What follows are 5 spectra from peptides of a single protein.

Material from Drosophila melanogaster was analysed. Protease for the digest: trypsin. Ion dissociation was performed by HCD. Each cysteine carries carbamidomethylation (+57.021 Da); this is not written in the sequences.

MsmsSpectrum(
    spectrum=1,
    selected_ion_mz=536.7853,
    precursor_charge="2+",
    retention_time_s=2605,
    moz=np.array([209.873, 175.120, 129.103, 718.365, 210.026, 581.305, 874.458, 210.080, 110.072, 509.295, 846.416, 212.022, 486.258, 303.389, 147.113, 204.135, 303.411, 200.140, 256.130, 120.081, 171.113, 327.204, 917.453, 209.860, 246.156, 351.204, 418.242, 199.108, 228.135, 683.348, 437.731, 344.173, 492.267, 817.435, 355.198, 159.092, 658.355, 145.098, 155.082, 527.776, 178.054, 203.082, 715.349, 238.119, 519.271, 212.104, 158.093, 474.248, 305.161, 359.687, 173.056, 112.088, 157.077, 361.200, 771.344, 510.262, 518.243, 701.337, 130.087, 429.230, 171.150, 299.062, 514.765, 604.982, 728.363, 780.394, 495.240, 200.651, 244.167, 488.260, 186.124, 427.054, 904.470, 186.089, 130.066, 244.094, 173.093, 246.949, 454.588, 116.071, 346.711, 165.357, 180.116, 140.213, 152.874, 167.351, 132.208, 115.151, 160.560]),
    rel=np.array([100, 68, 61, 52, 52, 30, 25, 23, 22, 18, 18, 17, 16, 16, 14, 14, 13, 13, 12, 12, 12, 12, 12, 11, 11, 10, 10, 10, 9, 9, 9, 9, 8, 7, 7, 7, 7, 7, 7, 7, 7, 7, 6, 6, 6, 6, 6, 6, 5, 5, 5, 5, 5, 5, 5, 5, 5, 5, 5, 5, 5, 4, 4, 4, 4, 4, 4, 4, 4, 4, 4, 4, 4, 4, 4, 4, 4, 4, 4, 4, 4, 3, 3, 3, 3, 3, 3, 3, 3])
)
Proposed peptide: TPGVHYKDR, 99%
Ions assigned: y1 = 175.120; y5 = 718.365; y4 = 581.305; y7 = 874.458; H immonium = 110.072; y8++ = 486.258; b3 = 256.130; a2 = 171.113; a4 = 327.204; y3 = 418.242; b2 = 199.108; a3 = 228.135; y7++ = 437.731; y6 = 817.435; b4 = 355.198; precursor-H2O++ = 527.776; b3-H2O = 238.119; y1-NH3 = 158.093; b5-H2O = 474.248; y5++ = 359.687; R-NH3 immonium = 112.088; y5-NH3 = 701.337

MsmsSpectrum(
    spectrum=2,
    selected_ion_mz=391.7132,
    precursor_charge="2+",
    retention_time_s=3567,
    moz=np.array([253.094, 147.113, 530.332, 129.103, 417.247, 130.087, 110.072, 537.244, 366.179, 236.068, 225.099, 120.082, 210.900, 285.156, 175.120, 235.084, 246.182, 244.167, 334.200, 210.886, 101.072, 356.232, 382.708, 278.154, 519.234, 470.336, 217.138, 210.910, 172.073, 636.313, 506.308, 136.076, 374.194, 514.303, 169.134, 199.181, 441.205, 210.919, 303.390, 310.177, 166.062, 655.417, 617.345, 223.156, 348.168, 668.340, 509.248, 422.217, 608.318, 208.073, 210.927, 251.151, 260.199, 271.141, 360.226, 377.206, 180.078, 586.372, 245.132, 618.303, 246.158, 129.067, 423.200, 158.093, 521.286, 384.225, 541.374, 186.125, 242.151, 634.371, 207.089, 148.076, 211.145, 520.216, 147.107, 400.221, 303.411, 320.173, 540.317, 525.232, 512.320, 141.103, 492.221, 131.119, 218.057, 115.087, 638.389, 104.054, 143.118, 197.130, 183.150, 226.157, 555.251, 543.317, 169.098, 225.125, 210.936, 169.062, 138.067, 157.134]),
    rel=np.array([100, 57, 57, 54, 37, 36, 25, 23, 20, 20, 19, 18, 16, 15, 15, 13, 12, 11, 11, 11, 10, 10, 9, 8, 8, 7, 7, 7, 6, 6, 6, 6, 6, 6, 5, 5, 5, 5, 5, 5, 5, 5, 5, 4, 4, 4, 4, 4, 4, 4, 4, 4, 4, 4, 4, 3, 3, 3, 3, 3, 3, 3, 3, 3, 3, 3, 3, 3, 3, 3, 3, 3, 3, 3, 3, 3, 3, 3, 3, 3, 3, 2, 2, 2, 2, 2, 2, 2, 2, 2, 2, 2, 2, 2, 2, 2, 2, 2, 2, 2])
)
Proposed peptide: DHIGNVK, 99%
Ions assigned: b2 = 253.094; y1 = 147.113; y5 = 530.332; y1-H2O = 129.103; y4 = 417.247; y1-NH3 = 130.087; H immonium = 110.072; b5 = 537.244; b3 = 366.179; a2 = 225.099; internal IGN = 285.156; b2-H2O = 235.084; y2 = 246.182; y6++ = 334.200; precursor-H2O++ = 382.708; b5-H2O = 519.234; internal GN = 172.073; b6 = 636.313; internal HI-CO = 223.156; b3-H2O = 348.168; a5 = 509.248; internal HIGN = 422.217; a6 = 608.318; internal HI = 251.151; internal GNV = 271.141; y3 = 360.226; b6-H2O = 618.303; b4 = 423.200; internal IGNV = 384.225; b5-NH3 = 520.216; y4-NH3 = 400.221

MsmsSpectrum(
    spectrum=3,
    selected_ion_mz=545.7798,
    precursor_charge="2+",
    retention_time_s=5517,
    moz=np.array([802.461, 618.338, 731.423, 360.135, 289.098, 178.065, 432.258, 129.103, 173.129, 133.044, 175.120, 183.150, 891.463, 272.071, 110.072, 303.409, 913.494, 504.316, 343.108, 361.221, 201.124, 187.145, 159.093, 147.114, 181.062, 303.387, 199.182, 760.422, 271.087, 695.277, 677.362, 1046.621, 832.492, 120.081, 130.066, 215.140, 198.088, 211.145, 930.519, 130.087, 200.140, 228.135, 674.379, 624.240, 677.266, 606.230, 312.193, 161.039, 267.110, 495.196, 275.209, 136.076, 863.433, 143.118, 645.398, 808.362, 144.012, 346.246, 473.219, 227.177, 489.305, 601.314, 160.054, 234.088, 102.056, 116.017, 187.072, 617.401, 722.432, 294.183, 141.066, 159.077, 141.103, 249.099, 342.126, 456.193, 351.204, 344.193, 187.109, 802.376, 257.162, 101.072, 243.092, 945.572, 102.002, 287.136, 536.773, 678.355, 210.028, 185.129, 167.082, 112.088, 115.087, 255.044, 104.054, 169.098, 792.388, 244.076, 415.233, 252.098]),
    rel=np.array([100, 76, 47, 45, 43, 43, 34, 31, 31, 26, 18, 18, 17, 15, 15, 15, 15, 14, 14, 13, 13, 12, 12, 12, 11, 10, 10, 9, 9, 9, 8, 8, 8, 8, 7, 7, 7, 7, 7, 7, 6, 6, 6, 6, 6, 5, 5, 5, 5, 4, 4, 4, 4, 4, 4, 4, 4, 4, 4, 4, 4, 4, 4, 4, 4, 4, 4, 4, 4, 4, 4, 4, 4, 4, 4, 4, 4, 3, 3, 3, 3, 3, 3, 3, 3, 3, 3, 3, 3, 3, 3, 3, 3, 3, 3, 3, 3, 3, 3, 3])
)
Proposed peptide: CQALWASVR, 99%
Ions assigned: y7 = 802.461; y5 = 618.338; y6 = 731.423; b3 = 360.135; b2 = 289.098; y4 = 432.258; a1 = 133.044; y1 = 175.120; b2-NH3 = 272.071; y8-NH3 = 913.494; b3-NH3 = 343.108; y3 = 361.221; W immonium = 159.093; b2-H2O = 271.087; y8 = 930.519; b4 = 473.219; y5-NH3 = 601.314; internal AS-H2O = 141.066; internal AS = 159.077; b3-H2O = 342.126; b4-NH3 = 456.193; y3-NH3 = 344.193; internal SV = 187.109; y2-NH3 = 257.162; Q immonium = 101.072; precursor-H2O++ = 536.773; internal AL = 185.129; R-NH3 immonium = 112.088; internal SV-H2O = 169.098; y4-NH3 = 415.233

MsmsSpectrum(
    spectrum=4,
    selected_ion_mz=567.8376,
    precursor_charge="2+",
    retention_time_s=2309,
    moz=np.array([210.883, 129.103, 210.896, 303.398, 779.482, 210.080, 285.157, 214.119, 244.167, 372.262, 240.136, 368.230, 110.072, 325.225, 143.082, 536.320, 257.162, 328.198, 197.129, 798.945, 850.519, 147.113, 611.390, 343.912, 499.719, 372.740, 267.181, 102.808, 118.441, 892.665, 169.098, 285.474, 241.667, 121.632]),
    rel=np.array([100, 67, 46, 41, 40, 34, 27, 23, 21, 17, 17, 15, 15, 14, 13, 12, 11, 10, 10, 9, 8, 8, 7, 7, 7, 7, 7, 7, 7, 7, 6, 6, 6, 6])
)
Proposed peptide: AAAAAPAPAAKPK, 99%
Ions assigned: y1-H2O = 129.103; y8 = 779.482; b4 = 285.157; b3 = 214.119; y2 = 244.167; y3 = 372.262; internal AAP = 240.136; internal PAAK = 368.230; b2 = 143.082; internal PAPAAK = 536.320; a4 = 257.162; y9 = 850.519; y1 = 147.113; y6 = 611.390

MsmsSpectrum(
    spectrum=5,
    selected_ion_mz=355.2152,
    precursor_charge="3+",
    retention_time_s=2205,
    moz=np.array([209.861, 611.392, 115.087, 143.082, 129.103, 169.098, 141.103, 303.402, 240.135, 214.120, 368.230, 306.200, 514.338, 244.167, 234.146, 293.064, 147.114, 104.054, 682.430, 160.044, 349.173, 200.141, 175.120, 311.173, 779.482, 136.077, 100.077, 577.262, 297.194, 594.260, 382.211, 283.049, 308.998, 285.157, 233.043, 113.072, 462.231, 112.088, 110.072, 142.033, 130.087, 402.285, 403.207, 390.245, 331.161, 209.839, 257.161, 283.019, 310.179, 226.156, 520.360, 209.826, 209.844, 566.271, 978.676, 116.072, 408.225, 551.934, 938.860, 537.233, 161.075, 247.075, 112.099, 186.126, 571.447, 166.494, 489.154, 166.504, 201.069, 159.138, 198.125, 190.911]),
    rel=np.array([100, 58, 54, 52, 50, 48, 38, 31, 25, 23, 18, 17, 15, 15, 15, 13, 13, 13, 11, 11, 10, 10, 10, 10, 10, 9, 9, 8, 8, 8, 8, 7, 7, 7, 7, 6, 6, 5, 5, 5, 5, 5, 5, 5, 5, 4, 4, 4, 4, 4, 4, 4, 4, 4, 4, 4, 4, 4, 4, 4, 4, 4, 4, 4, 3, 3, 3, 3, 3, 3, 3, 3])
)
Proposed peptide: AAAAPAPAAKPK, 99%
Ions assigned: y6 = 611.392; a2 = 115.087; b2 = 143.082; y1-H2O = 129.103; internal AAP = 240.135; b3 = 214.120; internal PAAK = 368.230; y6++ = 306.200; y5 = 514.338; y2 = 244.167; y1 = 147.114; y7 = 682.430; internal AAAP = 311.173; y8 = 779.482; internal AKP = 297.194; b5 = 382.211; b4 = 285.157; y1-NH3 = 130.087; y8++ = 390.245; a4 = 257.161; y2-H2O = 226.156; internal PAPAA = 408.225; a3 = 186.126

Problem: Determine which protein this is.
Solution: MICOS complex subunit Mic60 (Mitofilin, P91928).

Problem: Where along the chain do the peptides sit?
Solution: AAAAAPAPAAKPK (203-215), AAAAPAPAAKPK (204-215), DHIGNVK (330-336), CQALWASVR (550-558), TPGVHYKDR (561-569).

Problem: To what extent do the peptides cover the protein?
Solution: Covered residues: 38/739 (5%).